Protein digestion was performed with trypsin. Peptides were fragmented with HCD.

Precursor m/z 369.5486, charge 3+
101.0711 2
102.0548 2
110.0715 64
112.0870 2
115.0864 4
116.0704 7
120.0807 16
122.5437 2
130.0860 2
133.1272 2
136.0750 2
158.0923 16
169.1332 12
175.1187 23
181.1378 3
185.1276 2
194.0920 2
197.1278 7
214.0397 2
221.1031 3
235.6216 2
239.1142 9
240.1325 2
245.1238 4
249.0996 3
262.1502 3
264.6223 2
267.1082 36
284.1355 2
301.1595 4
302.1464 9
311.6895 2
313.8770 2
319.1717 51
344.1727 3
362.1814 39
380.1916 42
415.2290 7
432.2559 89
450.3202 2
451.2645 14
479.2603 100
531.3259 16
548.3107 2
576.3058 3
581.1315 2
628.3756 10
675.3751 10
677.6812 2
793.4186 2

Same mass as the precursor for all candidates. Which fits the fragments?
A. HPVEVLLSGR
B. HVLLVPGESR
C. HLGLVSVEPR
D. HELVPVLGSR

Which one? D, HELVPVLGSR.

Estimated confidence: confident, 99%
Fragment ions: 102.0548 -> imm. E, 110.0715 -> imm. H, 112.0870 -> imm. R-NH3, 158.0923 -> y1-NH3, 169.1332 -> VP-CO internal, 175.1187 -> y1, 197.1278 -> VP internal, 239.1142 -> a2, 240.1325 -> b4²⁺, 245.1238 -> y2-NH3, 249.0996 -> b2-H2O, 262.1502 -> y2, 267.1082 -> b2, 301.1595 -> y3-H2O, 302.1464 -> y3-NH3, 319.1717 -> y3, 362.1814 -> b3-H2O, 380.1916 -> b3, 415.2290 -> y4-NH3, 432.2559 -> y4, 451.2645 -> a4, 479.2603 -> b4, 531.3259 -> y5, 628.3756 -> y6, 675.3751 -> b6